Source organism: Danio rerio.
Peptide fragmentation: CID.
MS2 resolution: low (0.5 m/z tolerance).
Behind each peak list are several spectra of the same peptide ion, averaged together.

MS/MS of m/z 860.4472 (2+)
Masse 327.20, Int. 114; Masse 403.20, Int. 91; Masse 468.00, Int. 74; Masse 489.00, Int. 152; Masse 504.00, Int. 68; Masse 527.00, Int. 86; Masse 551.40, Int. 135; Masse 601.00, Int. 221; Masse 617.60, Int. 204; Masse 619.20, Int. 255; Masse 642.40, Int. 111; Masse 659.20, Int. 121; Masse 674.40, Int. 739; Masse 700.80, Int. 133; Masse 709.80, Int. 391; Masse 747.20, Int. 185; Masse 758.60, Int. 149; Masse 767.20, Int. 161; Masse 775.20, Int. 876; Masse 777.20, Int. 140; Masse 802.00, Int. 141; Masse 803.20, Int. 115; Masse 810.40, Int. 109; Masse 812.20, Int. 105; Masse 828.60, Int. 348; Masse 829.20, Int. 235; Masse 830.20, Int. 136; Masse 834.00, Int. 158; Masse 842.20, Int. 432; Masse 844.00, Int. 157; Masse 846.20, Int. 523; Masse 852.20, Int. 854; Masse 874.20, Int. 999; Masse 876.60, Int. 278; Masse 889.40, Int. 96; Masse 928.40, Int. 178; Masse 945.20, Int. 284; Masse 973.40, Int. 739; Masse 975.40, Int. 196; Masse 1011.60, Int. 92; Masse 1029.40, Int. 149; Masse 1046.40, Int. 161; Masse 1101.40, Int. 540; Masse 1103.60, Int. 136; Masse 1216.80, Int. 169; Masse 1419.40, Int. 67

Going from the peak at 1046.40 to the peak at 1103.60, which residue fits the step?
Gap of 57.20 observed, consistent with residue mass 57.02 for glycine (G).

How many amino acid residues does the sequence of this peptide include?
It contains 16 residues.

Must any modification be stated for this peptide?
Modifications to report: none.

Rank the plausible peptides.
#1 VSDTTDKVVTGQVQSR (99%)

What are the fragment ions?
403.20 = b4; 489.00 = y4; 504.00 = b5; 551.40 = y10++; 601.00 = b6-H2O; 619.20 = b6; 659.20 = y12++; 674.40 = y6; 709.80 = y13++; 747.20 = b7; 767.20 = y14++; 775.20 = y7; 802.00 = y15-H2O++; 829.20 = b8-NH3; 830.20 = b8-NH3 isotope; 846.20 = b8; 852.20 = precursor-NH3++; 874.20 = y8; 928.40 = b9-NH3; 945.20 = b9; 973.40 = y9; 1029.40 = b10-NH3; 1046.40 = b10; 1101.40 = y10; 1103.60 = b11

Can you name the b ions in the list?
b4, b5, b6, b7, b8, b9, b10 and b11.

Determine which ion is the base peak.
m/z 874.20, ion y8, the last 8 residues (VTGQVQSR), charge 1+.

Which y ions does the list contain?
y4, y6, y7, y8, y9, y10, y12, y13 and y14.